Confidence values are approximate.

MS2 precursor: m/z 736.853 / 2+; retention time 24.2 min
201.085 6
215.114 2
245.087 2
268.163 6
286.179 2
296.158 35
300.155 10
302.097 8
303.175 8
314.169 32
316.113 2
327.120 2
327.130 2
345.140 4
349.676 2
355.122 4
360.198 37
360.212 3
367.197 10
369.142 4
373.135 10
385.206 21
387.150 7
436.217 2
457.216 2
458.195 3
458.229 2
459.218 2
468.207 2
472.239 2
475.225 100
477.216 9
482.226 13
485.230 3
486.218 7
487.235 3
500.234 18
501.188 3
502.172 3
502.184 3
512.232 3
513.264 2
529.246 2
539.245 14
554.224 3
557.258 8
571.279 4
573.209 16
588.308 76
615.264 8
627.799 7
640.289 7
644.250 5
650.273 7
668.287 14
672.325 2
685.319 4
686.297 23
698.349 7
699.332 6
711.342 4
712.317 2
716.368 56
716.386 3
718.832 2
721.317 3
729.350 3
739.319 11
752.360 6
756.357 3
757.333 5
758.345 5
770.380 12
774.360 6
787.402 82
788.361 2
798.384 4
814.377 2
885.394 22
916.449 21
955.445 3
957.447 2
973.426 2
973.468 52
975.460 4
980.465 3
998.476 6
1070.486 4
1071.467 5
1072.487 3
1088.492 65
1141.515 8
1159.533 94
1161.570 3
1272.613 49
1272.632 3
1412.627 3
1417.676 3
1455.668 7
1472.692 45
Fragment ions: y3 at 303.175, y4 at 360.198, y5 at 475.225, y6 at 588.308, y7 at 716.368, y8 at 787.402, y9 at 916.449, y10 at 973.468, y10++ at 487.235, y11 at 1088.492, y12 at 1159.533, y13 at 1272.613, y14++ at 672.325, b2 at 201.085, b3 at 314.169, b4 at 385.206, b5 at 500.234, b6 at 557.258, b7 at 686.297, b8 at 757.333, b9 at 885.394, b10 at 998.476, y2-NH3 at 215.114, y5-NH3 at 458.195, y6-NH3 at 571.279, y7-NH3 at 699.332, y8-NH3 at 770.380, y10-H2O at 955.445, y11-H2O at 1070.486, y11-NH3 at 1071.467, y12-H2O at 1141.515, y13-H2O++ at 627.799, b3-H2O at 296.158, b4-H2O at 367.197, b5-H2O at 482.226, b6-H2O at 539.245, b7-H2O at 668.287, b8-H2O at 739.319, b10-H2O at 980.465, a3 at 286.179, a5 at 472.239, precursor at 1472.692, internal IAD at 300.155, internal DGE at 302.097, internal ADGE at 373.135
Sequences that fit: {"EAIADGEAQLN[Deamidated]GAGR": 0.99}
Elemental formula: C59H97N19O25 | Share of listed intensity explained: 83% | Bonds covered: 12 of 14

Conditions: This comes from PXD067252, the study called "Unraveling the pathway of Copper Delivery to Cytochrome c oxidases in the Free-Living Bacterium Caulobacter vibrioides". The sample was obtained from Caulobacter vibrioides NA1000. Recorded for this sample: strain: NA1000; material: whole cells. Digestion protease: trypsin. Tandem mass spectra were obtained on timsTOF Pro.